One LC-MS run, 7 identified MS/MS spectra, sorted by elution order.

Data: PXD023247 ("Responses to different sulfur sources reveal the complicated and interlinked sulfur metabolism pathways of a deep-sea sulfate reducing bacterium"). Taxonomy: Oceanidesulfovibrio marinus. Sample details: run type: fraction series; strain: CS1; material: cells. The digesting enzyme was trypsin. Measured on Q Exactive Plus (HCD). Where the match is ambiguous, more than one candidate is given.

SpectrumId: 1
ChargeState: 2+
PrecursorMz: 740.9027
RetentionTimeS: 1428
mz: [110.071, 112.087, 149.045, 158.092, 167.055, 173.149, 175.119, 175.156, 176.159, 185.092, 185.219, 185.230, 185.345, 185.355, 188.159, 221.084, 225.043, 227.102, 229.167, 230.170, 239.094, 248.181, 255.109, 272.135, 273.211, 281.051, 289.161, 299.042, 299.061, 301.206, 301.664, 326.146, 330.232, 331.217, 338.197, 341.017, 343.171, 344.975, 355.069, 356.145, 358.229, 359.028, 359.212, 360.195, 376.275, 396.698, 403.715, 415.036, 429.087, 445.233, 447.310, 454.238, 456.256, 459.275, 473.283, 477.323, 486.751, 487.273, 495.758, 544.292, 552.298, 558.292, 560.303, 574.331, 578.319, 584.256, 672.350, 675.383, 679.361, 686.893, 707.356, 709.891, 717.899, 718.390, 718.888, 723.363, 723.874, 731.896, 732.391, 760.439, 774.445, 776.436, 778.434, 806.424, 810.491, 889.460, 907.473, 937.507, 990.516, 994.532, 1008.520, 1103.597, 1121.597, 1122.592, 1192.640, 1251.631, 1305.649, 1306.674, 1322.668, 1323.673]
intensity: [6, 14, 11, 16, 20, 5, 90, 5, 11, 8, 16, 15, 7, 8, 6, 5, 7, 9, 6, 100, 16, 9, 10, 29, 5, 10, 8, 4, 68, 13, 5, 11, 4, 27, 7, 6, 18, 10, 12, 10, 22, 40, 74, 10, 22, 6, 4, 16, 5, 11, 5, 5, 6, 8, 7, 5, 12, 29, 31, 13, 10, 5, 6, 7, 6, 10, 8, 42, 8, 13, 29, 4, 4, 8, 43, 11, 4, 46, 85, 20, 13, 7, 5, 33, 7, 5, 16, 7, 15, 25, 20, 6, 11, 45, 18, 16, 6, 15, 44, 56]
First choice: (tmt)-EQGYVTTLANR
P(correct): 0.99
Close rivals: none in contention
PTMs: a TMT 6/10/11-plex tag on the N-terminus; Elemental formula: C61[13C]4H106N17[15N]O21; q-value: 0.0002; Residues whose order the peaks leave open: none
Peak annotations: 175.119 (y1), 289.161 (y2), 360.195 (y3), 473.283 (y4), 574.331 (y5), 675.383 (y6), 338.197 (y6^2), 774.445 (y7), 937.507 (y8), 994.532 (y9), 1122.592 (y10), 359.212 (b1), 487.273 (b2), 544.292 (b3), 707.356 (b4), 806.424 (b5), 907.473 (b6), 1008.520 (b7), 1121.597 (b8), 1192.640 (b9), 1306.674 (b10), 158.092 (y1-NH3), 272.135 (y2-NH3), 343.171 (y3-NH3), 456.256 (y4-NH3), 889.460 (b6-H2O), 990.516 (b7-H2O), 1103.597 (b8-H2O), 331.217 (a1), 459.275 (a2), 679.361 (a4), 778.434 (a5), 731.896 (parent-H2O^2), 732.391 (parent-NH3^2), 112.087 (Imm-R-NH3), 230.170 (tag ion)

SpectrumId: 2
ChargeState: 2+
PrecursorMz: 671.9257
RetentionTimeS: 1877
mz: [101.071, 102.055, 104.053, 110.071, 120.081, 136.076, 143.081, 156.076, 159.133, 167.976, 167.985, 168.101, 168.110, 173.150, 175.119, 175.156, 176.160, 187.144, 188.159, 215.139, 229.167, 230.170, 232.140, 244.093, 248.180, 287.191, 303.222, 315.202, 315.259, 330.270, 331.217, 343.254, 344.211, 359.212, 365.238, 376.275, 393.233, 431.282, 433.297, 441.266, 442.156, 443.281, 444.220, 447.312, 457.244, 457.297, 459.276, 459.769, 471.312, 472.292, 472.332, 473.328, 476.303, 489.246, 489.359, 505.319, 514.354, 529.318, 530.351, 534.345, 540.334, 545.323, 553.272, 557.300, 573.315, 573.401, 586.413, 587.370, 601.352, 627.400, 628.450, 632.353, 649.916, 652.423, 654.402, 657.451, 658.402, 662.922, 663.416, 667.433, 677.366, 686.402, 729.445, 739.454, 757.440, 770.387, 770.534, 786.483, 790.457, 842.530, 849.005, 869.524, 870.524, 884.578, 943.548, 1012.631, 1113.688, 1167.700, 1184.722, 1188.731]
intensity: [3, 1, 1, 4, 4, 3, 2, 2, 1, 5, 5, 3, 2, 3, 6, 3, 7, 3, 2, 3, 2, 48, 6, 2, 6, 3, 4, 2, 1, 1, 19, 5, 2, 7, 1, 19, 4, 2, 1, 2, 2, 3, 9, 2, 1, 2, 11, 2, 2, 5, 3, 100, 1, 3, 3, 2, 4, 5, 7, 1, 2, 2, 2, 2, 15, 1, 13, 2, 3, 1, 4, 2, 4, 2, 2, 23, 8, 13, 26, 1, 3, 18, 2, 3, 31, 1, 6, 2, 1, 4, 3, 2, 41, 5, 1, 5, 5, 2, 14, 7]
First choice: (tmt)-TQNIALPK(tmt)
P(correct): 0.99
Close rivals: none in contention
PTMs: a TMT 6/10/11-plex tag on the N-terminus and a TMT 6/10/11-plex tag on K8; Elemental formula: C55[13C]8H109N13[15N]2O16; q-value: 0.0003; Residues whose order the peaks leave open: none
Peak annotations: 376.275 (y1), 473.328 (y2), 586.413 (y3), 657.451 (y4), 770.534 (y5), 884.578 (y6), 1012.631 (y7), 331.217 (b1), 459.276 (b2), 573.315 (b3), 686.402 (b4), 757.440 (b5), 870.524 (b6), 441.266 (b2-H2O), 303.222 (a1), 431.282 (a2), 545.323 (a3), 729.445 (a5), 842.530 (a6), 662.922 (parent-H2O^2), 663.416 (parent-NH3^2), 101.071 (Imm-Q), 230.170 (tag ion)

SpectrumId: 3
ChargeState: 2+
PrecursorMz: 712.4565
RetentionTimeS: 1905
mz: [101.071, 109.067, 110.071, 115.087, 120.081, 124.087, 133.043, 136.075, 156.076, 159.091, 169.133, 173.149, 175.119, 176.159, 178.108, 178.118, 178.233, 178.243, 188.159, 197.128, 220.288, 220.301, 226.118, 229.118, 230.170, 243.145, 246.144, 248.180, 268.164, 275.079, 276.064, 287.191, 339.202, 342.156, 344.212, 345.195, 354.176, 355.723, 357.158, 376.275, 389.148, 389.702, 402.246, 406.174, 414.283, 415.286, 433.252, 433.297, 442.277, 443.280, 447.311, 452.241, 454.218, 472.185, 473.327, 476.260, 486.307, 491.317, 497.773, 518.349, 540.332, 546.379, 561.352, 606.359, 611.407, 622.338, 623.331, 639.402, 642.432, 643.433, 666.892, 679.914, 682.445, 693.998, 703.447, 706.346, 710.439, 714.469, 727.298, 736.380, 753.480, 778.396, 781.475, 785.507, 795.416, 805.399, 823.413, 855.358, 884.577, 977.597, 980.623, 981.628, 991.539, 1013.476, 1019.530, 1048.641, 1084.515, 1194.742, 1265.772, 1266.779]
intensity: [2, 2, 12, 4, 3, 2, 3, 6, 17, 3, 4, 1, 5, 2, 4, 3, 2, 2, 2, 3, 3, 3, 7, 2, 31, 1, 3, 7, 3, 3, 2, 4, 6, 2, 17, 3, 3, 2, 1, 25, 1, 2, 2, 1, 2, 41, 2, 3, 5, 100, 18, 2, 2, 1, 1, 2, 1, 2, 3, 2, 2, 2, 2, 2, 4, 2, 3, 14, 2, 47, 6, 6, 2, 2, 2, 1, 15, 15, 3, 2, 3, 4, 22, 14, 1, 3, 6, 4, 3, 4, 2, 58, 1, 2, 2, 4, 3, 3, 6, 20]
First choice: (tmt)-GGVPVAAPVAK(tmt)
P(correct): 0.99
Close rivals: none in contention
PTMs: a TMT 6/10/11-plex tag on the N-terminus and a TMT 6/10/11-plex tag on K11; Elemental formula: C60[13C]8H116N14[15N]2O16; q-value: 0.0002; Residues whose order the peaks leave open: none
Peak annotations: 376.275 (y1), 447.311 (y2), 546.379 (y3), 643.433 (y4), 714.469 (y5), 785.507 (y6), 884.577 (y7), 981.628 (y8), 491.317 (y8^2), 287.191 (b1), 344.212 (b2), 443.280 (b3), 540.332 (b4), 639.402 (b5), 710.439 (b6), 781.475 (b7), 977.597 (b9), 1048.641 (b10), 415.286 (a3), 611.407 (a5), 682.445 (a6), 753.480 (a7), 703.447 (parent-H2O^2), 169.133 (VP-CO internal), 197.128 (VP internal), 268.164 (PVA internal), 339.202 (PVAA internal), 230.170 (tag ion)

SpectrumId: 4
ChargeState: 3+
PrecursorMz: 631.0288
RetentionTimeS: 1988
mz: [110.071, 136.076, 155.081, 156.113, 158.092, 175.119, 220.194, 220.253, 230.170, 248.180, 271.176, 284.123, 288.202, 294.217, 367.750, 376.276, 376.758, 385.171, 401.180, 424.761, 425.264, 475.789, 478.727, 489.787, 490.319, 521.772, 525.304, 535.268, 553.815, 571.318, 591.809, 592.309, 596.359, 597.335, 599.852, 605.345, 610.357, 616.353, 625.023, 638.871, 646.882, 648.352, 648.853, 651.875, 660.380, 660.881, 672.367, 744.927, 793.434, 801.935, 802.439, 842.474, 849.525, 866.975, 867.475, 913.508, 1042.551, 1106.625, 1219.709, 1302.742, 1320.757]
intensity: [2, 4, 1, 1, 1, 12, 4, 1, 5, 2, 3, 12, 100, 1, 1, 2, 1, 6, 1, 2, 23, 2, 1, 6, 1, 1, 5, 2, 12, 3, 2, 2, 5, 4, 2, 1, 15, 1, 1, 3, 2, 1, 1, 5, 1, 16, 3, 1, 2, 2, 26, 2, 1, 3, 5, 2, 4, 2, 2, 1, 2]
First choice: (tmt)-K(tmt)FDEAGITPADIR
P(correct): 0.99
Close rivals: none in contention
PTMs: a TMT 6/10/11-plex tag on the N-terminus and a TMT 6/10/11-plex tag on K1; Elemental formula: C79[13C]8H141N19[15N]2O25; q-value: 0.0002; Residues whose order the peaks leave open: P9-A10
Peak annotations: 175.119 (y1), 288.202 (y2), 571.318 (y5), 672.367 (y6), 842.474 (y8), 913.508 (y9), 1042.551 (y10), 294.217 (b1^2), 367.750 (b2^2), 849.525 (b3), 425.264 (b3^2), 489.787 (b4^2), 525.304 (b5^2), 1106.625 (b6), 553.815 (b6^2), 1219.709 (b7), 610.357 (b7^2), 1320.757 (b8), 660.881 (b8^2), 744.927 (b10^2), 802.439 (b11^2), 158.092 (y1-NH3), 271.176 (y2-NH3), 1302.742 (b8-H2O), 651.875 (b8-H2O^2), 793.434 (b11-H2O^2), 625.023 (parent-H2O^3), 284.123 (PAD internal), 385.171 (TPAD internal), 230.170 (tag ion)

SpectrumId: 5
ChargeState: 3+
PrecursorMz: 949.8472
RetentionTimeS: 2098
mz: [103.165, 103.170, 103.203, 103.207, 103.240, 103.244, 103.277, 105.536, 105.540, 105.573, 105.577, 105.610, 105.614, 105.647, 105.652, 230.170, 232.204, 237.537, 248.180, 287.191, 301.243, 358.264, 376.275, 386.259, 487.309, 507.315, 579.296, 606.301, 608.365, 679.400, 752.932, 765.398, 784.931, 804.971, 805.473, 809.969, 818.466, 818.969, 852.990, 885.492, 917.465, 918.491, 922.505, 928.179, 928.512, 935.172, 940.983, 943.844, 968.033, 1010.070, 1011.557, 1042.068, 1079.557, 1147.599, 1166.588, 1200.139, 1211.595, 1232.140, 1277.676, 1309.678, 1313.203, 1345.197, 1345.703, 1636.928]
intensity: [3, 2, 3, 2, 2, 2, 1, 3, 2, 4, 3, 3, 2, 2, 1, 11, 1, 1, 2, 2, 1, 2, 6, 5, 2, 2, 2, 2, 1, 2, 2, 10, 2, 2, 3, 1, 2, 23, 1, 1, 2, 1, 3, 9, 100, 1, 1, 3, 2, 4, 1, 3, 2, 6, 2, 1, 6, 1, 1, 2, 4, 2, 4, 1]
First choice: (tmt)-GVTYDSGGLSLK(tmt)PSNSM(ox)ATMK(tmt)
P(correct): 0.99
Close rivals: none in contention
PTMs: a TMT 6/10/11-plex tag on the N-terminus, a TMT 6/10/11-plex tag on K12, oxidation on M17 and a TMT 6/10/11-plex tag on K21; Elemental formula: C114[13C]12H210N27[15N]3O39S2; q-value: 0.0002; Residues whose order the peaks leave open: Y4-D5, S6-L9, P13-N15
Peak annotations: 376.275 (y1), 507.315 (y2), 608.365 (y3), 679.400 (y4), 1211.595 (y9), 606.301 (y9^2), 784.931 (y10^2), 1042.068 (y16^2), 287.191 (b1), 386.259 (b2), 487.309 (b3), 765.398 (b5), 1079.557 (b9), 1166.588 (b10), 1636.928 (b12), 818.969 (b12^2), 968.033 (b15^2), 1011.557 (b16^2), 1147.599 (y9-CH4SO), 752.932 (y10-CH4SO^2), 1010.070 (y16-CH4SO^2), 809.969 (b12-H2O^2), 358.264 (a2), 928.512 (parent-CH4SO^3), 943.844 (parent-H2O^3), 230.170 (tag ion)

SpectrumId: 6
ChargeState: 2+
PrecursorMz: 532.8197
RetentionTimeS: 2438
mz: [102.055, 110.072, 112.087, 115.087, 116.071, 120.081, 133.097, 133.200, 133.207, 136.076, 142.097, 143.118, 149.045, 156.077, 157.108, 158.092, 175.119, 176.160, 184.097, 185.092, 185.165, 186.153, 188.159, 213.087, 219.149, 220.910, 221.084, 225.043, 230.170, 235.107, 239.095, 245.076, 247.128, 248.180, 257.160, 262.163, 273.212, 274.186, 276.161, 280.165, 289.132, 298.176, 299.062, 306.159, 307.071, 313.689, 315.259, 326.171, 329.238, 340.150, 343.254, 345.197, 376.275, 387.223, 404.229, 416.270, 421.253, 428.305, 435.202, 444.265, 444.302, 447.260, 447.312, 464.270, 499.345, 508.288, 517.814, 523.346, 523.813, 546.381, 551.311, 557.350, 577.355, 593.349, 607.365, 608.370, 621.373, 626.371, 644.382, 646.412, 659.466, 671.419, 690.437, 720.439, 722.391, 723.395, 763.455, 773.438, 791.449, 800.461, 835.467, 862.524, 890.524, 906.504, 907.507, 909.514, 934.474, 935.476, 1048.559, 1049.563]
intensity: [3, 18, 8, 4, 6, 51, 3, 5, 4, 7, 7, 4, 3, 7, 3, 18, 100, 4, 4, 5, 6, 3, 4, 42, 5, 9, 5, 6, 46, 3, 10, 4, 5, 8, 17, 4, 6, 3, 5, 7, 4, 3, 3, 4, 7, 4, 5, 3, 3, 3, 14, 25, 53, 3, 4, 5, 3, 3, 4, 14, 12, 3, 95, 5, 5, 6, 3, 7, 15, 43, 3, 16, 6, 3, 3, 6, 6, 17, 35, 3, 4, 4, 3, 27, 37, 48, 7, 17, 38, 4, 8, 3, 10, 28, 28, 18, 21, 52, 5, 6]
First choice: (tmt)-DVLSFVR
P(correct): 0.99
Close rivals: none in contention
PTMs: a TMT 6/10/11-plex tag on the N-terminus; Elemental formula: C46[13C]4H82N11[15N]O13; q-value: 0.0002; Residues whose order the peaks leave open: none
Peak annotations: 175.119 (y1), 274.186 (y2), 421.253 (y3), 508.288 (y4), 621.373 (y5), 720.439 (y6), 345.197 (b1), 444.265 (b2), 557.350 (b3), 644.382 (b4), 791.449 (b5), 890.524 (b6), 157.108 (y1-H2O), 158.092 (y1-NH3), 257.160 (y2-NH3), 404.229 (y3-NH3), 626.371 (b4-H2O), 773.438 (b5-H2O), 416.270 (a2), 763.455 (a5), 862.524 (a6), 523.813 (parent-H2O^2), 447.260 (VLSF internal), 112.087 (Imm-R-NH3), 120.081 (Imm-F), 230.170 (tag ion)
Probable co-eluting peptide: (tmt)-LTYDPDIVAK(tmt), charge 3, m/z 531.65; its peaks: 376.275 (y1), 444.302 (b2), 447.312 (y2), 546.381 (y3), 607.365 (b3), 659.466 (y4), 722.391 (b4), 934.474 (b6)

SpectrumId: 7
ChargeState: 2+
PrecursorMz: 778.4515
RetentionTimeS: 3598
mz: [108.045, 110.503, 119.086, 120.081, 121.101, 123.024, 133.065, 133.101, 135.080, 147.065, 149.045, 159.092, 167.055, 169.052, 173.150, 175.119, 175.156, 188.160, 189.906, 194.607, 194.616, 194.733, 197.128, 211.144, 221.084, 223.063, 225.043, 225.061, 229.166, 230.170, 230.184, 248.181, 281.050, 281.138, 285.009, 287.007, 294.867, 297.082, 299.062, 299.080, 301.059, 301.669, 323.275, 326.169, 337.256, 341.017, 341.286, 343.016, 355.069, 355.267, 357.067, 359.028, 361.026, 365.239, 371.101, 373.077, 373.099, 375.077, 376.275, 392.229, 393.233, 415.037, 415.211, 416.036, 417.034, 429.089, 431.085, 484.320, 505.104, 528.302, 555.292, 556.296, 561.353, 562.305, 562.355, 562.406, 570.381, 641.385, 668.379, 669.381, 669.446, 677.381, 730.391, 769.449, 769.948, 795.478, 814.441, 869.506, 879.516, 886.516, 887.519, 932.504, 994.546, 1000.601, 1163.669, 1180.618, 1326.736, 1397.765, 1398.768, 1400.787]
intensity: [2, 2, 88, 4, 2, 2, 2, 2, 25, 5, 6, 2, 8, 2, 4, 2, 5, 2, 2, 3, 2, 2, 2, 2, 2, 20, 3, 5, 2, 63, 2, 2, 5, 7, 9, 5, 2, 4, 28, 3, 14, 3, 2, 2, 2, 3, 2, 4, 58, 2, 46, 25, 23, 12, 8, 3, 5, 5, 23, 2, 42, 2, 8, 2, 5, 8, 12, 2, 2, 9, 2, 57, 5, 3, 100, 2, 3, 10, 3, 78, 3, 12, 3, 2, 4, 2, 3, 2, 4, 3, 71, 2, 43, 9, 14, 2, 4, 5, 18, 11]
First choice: (tmt)-YYLPLDWK(tmt)
P(correct): 0.99
Close rivals: none in contention
PTMs: a TMT 6/10/11-plex tag on the N-terminus and a TMT 6/10/11-plex tag on K8; Elemental formula: C72[13C]8H116N12[15N]2O17; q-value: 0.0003; Residues whose order the peaks leave open: P4-L5
Peak annotations: 376.275 (y1), 562.355 (y2), 677.381 (y3), 887.519 (y5), 1000.601 (y6), 1163.669 (y7), 393.233 (b1), 556.296 (b2), 669.381 (b3), 879.516 (b5), 994.546 (b6), 1180.618 (b7), 869.506 (y5-H2O), 365.239 (a1), 528.302 (a2), 641.385 (a3), 769.449 (parent-H2O^2), 211.144 (LP internal), 326.169 (PLD internal), 159.092 (Imm-W), 230.170 (tag ion), 769.948 (parent-H2O^2 iso1)